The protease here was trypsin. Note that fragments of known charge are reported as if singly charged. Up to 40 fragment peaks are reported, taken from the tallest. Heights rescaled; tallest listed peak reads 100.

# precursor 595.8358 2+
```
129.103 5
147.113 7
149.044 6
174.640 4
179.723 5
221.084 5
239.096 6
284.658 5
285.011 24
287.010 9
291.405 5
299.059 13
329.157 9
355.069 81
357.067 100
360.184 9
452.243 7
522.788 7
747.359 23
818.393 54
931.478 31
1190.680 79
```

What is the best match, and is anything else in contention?
GRDPSPHALLK, probability 99%

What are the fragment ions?
147.113	y1
329.157	b3
747.359	b7
818.393	b8
931.478	b9
522.788	b10++
129.103	y1-H2O

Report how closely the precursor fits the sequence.
Theoretical m/z 595.8357; mass error +0.2 ppm.

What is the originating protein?
SFRICE_006151 (SFRICE_006151, A0A2H1W3D2, Spodoptera frugiperda), residues 1795 to 1805 (shared; other genes: 2).

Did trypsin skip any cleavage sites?
Uncut after R2; total 1.